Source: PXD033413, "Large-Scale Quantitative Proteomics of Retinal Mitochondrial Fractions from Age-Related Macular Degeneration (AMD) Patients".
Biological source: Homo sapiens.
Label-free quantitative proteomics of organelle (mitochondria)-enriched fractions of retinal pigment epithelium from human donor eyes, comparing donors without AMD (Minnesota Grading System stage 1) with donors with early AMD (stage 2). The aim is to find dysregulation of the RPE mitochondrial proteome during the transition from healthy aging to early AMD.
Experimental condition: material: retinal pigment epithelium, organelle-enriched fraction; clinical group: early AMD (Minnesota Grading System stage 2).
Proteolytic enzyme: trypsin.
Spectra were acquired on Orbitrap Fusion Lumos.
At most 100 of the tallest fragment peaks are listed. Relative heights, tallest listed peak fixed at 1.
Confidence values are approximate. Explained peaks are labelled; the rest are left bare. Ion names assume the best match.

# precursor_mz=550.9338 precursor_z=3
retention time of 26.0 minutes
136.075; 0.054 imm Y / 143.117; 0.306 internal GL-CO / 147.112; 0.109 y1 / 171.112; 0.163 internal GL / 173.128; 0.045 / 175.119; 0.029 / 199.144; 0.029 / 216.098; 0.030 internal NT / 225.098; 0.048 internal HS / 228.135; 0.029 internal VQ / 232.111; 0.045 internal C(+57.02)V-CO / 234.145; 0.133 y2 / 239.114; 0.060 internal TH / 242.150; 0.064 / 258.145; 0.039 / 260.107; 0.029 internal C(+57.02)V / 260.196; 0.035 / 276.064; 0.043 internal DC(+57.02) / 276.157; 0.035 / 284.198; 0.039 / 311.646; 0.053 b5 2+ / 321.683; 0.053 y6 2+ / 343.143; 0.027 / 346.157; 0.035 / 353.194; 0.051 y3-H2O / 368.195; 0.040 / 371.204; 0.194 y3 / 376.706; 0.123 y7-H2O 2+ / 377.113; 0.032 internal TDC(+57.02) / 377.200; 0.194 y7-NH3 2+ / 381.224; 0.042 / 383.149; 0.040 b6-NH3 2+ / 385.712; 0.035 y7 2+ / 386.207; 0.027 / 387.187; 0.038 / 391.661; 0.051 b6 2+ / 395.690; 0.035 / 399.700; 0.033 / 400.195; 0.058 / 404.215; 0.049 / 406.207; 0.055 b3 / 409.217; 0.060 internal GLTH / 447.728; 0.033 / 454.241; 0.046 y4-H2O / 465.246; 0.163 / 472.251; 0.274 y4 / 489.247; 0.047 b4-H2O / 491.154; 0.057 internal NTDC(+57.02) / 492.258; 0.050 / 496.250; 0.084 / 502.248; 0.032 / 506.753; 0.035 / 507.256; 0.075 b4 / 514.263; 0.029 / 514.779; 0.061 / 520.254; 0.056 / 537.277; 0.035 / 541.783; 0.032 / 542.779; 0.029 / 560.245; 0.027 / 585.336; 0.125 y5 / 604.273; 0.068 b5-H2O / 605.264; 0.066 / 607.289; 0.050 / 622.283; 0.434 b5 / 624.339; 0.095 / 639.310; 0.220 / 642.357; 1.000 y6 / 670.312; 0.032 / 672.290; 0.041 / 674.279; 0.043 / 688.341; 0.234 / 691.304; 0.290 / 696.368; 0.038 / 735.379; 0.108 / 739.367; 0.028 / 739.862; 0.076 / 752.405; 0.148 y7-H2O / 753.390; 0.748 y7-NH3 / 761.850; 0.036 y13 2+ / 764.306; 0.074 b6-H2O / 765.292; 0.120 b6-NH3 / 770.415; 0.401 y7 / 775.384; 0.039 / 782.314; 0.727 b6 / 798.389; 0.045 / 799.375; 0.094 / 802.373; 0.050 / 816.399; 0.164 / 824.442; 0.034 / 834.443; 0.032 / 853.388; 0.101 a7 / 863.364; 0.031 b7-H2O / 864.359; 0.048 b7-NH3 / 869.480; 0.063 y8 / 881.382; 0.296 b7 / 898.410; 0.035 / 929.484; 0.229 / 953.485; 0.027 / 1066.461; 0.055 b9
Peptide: KYNTDC(+57.02)VQGLTHSK (99%)
Calculated monoisotopic mass: 1649.7832 Da
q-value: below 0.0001
Taxon: Homo sapiens
Precursor neutral mass: 1649.780 Da
Residues whose order the peaks leave open: Y2-N3